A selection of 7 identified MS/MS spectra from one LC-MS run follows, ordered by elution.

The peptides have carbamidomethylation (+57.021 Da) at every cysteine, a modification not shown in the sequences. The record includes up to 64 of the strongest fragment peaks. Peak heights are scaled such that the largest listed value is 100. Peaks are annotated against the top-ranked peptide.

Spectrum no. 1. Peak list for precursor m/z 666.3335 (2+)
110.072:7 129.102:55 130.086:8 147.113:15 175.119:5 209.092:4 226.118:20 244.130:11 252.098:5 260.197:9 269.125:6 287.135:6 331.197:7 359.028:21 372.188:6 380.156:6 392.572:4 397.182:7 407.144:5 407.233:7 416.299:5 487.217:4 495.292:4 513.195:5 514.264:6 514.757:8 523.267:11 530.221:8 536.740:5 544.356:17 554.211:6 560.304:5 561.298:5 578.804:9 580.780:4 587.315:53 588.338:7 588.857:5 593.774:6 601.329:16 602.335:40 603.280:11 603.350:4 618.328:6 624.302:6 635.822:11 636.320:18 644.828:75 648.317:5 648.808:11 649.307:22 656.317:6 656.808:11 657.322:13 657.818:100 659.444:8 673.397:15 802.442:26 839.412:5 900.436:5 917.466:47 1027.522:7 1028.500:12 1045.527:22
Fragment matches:
y1 +K: 147.113
y2 +L: 260.197
y3 +R: 416.299
y4 +Q: 544.356
y5 +E: 673.397
y6 +E: 802.442
y7 +D: 917.466
y8 +Q: 1045.527
y8++: 523.267
y9++ +K: 587.315
b2 +(carb)-DK: 287.135
b4 +QD: 530.221
b8++: 536.740
y1-H2O: 129.102
y1-NH3: 130.086
y7-NH3: 900.436
y8-H2O: 1027.522
y8-NH3: 1028.500
y8-H2O++: 514.264
y8-NH3++: 514.757
y9-NH3++: 578.804
b2-H2O: 269.125
b3-H2O: 397.182
b4-NH3: 513.195
precursor-H2O++: 657.322
precursor-NH3++: 657.818
int(KQD): 372.188
Candidate: (carb)-DKQDEEQRLK
Conf.: very high, 99%

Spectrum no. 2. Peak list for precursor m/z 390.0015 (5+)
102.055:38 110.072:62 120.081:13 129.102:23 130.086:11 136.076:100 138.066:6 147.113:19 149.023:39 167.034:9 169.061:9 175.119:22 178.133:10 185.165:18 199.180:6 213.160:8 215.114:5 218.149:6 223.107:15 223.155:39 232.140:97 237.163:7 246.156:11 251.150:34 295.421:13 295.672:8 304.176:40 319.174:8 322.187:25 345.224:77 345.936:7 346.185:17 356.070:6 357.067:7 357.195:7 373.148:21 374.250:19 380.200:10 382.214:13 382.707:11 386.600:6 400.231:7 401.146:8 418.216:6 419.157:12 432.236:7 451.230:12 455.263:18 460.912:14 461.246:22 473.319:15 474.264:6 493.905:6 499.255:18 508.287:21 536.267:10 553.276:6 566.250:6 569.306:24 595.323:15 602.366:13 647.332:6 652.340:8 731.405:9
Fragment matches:
y1 +K: 147.113
y3 +AR: 374.250
y4 +V: 473.319
y4++: 237.163
y5 +E: 602.366
y6 +E: 731.405
y11+++: 460.912
y12+++ +D: 499.255
b2 +HI: 251.150
b3 +A: 322.187
b4 +E: 451.230
y1-H2O: 129.102
y1-NH3: 130.086
b3-H2O: 304.176
a2: 223.155
int(DRK): 400.231
E immonium: 102.055
H immonium: 110.072
Y immonium: 136.076
y11+++ 13C: 461.246
Candidate: HIAEDSDRKYEEVARK
Conf.: very high, 99%

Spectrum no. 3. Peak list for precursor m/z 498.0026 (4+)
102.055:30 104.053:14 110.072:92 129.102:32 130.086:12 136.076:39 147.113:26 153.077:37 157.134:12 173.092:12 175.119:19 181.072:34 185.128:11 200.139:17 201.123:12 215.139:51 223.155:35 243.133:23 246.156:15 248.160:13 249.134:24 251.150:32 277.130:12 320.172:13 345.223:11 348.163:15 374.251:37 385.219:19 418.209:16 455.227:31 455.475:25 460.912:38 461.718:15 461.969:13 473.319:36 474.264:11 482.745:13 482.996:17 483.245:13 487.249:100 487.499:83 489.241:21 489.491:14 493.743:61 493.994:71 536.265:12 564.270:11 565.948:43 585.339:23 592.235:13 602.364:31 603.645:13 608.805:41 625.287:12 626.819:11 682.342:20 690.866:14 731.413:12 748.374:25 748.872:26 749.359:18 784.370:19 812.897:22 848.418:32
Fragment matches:
y1 +K: 147.113
y3 +AR: 374.251
y4 +V: 473.319
y5 +E: 602.364
y11++: 690.866
y11+++: 460.912
y12++ +D: 748.374
y13++ +E: 812.897
y14++ +A: 848.418
y14+++: 565.948
y15+++ +I: 603.645
b1 +(carb)-H: 181.072
y1-H2O: 129.102
y1-NH3: 130.086
y5-NH3: 585.339
a1: 153.077
precursor-NH3++++: 493.743
E immonium: 102.055
H immonium: 110.072
Y immonium: 136.076
precursor-NH3++++ 13C: 493.994
y12++ 13C: 748.872
Candidate: (carb)-HIAEDSDRKYEEVARK
Conf.: very high, 99%

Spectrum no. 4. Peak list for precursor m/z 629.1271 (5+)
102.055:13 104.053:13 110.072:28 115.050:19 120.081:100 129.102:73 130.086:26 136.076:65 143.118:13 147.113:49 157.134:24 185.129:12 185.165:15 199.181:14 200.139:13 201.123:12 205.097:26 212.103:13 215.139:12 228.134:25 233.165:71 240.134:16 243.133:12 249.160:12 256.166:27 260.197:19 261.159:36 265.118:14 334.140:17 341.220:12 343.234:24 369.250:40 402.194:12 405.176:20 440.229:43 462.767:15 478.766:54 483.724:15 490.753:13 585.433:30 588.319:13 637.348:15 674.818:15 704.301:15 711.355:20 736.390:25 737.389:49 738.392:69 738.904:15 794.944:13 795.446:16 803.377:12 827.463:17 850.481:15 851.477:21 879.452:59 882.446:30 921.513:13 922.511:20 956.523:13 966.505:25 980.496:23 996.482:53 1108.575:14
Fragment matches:
y1 +K: 147.113
y2 +I: 260.197
y5 +ACP: 588.319
y8 +PGH: 879.452
y8++: 440.229
y9 +T: 980.496
y9++: 490.753
y13++: 711.355
b1 +(carb)-A: 115.050
b2 +L: 228.134
b7: 803.377
b7++: 402.194
b8++ +Y: 483.724
b17++: 966.505
y1-H2O: 129.102
y1-NH3: 130.086
b12-H2O++: 674.818
a2: 200.139
E immonium: 102.055
M immonium: 104.053
H immonium: 110.072
Y immonium: 136.076
Candidate: (carb)-ALSDHHVYLEGTLLKPNMVTPGHACPIK
Conf.: high, 90%

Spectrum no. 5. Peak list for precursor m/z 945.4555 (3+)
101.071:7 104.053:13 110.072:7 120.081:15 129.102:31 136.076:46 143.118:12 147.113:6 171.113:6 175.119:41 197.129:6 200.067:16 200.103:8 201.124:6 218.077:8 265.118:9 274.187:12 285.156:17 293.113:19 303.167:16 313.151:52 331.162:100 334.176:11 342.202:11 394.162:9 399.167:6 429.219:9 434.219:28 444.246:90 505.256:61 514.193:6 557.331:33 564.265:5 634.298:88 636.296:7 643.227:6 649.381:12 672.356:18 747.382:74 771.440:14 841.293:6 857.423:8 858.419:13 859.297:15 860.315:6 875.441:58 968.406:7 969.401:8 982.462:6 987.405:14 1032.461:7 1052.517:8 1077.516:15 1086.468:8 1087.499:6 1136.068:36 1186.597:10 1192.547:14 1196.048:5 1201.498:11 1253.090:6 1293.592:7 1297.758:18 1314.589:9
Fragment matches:
y1 +R: 175.119
y2 +V: 274.187
y3 +C: 434.219
y4 +A: 505.256
y5 +E: 634.298
y6 +L: 747.382
y7 +Q: 875.441
y9 +MA: 1077.516
y10 +D: 1192.547
y11 +T: 1293.592
y16++: 968.406
y17++ +K: 1032.461
y20++ +LDV: 1196.048
b2 +(carb)-SS: 218.077
b3 +I: 331.162
b4 +L: 444.246
b5 +L: 557.331
b6 +D: 672.356
y7-H2O: 857.423
y7-NH3: 858.419
y7-H2O++: 429.219
b2-H2O: 200.067
b3-H2O: 313.151
a3: 303.167
int(AQ): 200.103
int(SI): 201.124
int(LLD): 342.202
int(PWD): 399.167
int(PWDD): 514.193
Q immonium: 101.071
M immonium: 104.053
Candidate: (carb)-SSILLDVKPWDDETDMAQLEACVR
Conf.: very high, 99%

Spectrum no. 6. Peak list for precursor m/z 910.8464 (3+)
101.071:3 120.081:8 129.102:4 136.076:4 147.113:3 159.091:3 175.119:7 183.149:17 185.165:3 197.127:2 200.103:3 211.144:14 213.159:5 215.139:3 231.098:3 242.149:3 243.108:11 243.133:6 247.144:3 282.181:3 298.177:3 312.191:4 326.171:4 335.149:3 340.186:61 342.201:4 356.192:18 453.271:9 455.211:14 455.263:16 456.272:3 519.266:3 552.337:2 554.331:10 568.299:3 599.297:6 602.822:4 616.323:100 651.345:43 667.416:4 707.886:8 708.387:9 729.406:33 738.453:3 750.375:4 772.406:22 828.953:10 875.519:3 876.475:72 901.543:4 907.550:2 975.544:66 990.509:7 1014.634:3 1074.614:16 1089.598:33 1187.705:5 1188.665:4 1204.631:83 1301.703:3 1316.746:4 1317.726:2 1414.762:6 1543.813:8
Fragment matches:
y1 +R: 175.119
y2 +C: 335.149
y4 +AL: 519.266
y5 +P: 616.323
y6 +L: 729.406
y7 +F: 876.475
y8 +V: 975.544
y9 +V: 1074.614
y10 +L: 1187.705
y11 +E: 1316.746
b2 +(carb)-AQ: 243.108
b3 +L: 356.192
b4 +V: 455.263
b5 +V: 554.331
b6 +I: 667.416
b7 +A: 738.453
b8 +H: 875.519
b10 +DV: 1089.598
b11 +D: 1204.631
b11++: 602.822
b12 +P: 1301.703
b12++: 651.345
b13 +I: 1414.762
b13++: 707.886
b14 +E: 1543.813
b14++: 772.406
b15++ +L: 828.953
y5-NH3: 599.297
int(PI-CO): 183.149
int(LV-CO): 185.165
int(PI): 211.144
int(LV): 213.159
int(IE-CO): 215.139
int(QL): 242.149
int(IE): 243.133
int(VF): 247.144
int(LPA): 282.181
int(DPI): 326.171
int(PIE): 340.186
int(ELV): 342.201
int(PIEL): 453.271
int(DPIE): 455.211
int(PIELV): 552.337
Q immonium: 101.071
F immonium: 120.081
b13++ 13C: 708.387
Candidate: (carb)-AQLVVIAHDVDPIELVVFLPALCR
Conf.: high, 90%

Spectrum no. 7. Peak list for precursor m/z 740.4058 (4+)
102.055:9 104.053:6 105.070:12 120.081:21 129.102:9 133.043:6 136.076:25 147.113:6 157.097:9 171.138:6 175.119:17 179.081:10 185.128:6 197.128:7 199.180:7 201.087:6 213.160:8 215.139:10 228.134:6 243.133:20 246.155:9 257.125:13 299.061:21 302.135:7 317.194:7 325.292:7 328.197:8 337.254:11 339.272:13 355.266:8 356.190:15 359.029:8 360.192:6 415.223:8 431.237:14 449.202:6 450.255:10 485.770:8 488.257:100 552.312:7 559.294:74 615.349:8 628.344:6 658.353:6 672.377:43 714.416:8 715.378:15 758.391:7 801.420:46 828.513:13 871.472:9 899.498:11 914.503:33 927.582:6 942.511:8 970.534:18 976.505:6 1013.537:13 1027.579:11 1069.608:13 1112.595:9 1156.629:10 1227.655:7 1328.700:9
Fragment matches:
y1 +R: 175.119
y2 +A: 246.155
y3 +A: 317.194
y4 +N: 431.237
y5 +G: 488.257
y6 +A: 559.294
y7 +L: 672.377
y8 +E: 801.420
y9 +L: 914.503
y10 +I: 1027.579
y11 +E: 1156.629
y12 +A: 1227.655
y13 +T: 1328.700
b8: 758.391
b9 +L: 871.472
b10 +A: 942.511
b11 +A: 1013.537
b12 +V: 1112.595
int(LA): 185.128
int(PV): 197.128
int(AE): 201.087
int(VL): 213.160
int(LT): 215.139
int(LE): 243.133
int(NAA): 257.125
int(TAE): 302.135
int(LAGN): 356.190
int(PVY): 360.192
int(PVYLAA): 615.349
E immonium: 102.055
Y immonium: 136.076
Candidate: (carb)-VGAGAPVYLAAVLEYLTAEILELAGNAAR
Conf.: very high, 99%

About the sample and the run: The sample was taken from Homo sapiens. Sample conditions: material: cell line; strain: KURAMOCHI. The protease here was trypsin. Frag. method: HCD.